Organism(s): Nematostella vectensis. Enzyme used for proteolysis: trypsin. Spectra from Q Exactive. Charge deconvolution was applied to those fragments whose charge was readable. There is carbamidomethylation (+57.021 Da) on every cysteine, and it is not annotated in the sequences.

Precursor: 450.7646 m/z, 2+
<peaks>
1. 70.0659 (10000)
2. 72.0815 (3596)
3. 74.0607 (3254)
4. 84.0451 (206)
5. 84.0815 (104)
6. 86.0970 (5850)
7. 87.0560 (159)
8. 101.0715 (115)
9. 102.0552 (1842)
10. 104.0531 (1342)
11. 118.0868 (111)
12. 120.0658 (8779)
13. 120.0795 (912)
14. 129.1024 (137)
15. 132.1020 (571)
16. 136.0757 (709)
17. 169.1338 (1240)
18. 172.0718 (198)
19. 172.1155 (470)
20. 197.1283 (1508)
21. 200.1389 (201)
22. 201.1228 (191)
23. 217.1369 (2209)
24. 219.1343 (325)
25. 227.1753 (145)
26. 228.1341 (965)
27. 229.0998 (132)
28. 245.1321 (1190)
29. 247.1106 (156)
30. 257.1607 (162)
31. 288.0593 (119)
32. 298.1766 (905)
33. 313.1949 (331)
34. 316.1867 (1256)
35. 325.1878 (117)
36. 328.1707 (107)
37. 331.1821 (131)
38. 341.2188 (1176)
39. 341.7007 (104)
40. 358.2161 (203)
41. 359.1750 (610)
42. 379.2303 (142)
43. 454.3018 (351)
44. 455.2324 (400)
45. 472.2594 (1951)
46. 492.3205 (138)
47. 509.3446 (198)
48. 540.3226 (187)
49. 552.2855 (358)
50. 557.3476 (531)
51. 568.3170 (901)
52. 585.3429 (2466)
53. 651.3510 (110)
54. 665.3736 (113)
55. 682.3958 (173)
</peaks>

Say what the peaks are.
[(70.07, "imm P"), (72.08, "imm V"), (74.06, "imm T"), (86.10, "imm L/I"), (87.06, "imm N"), (102.06, "y1-H2O+"), (104.05, "imm M"), (120.07, "y1+"), (169.13, "int(PV-CO)"), (197.13, "int(PV)"), (200.14, "int(LN-CO)"), (201.12, "y2-H2O+"), (217.14, "a2+"), (219.13, "y2+"), (227.18, "int(LL)"), (228.13, "int(LN)"), (245.13, "b2+"), (298.18, "y3-H2O+"), (316.19, "y3+"), (325.19, "int(NLP)"), (341.22, "int(LLN)"), (358.22, "b3+"), (454.30, "int(LLNL)"), (455.23, "b4-NH3+"), (472.26, "b4+"), (557.35, "a5+"), (568.32, "b5-NH3+"), (585.34, "b5+"), (665.37, "b6-NH3+"), (682.40, "b6+")]

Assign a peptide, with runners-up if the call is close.
MLLNLPVT, probability 0.99

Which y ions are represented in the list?
y1, y2 and y3.

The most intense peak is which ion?
The peak at m/z 70.0659 is assigned to imm P, which represents the immonium ion of proline.

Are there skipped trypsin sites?
Count: 0.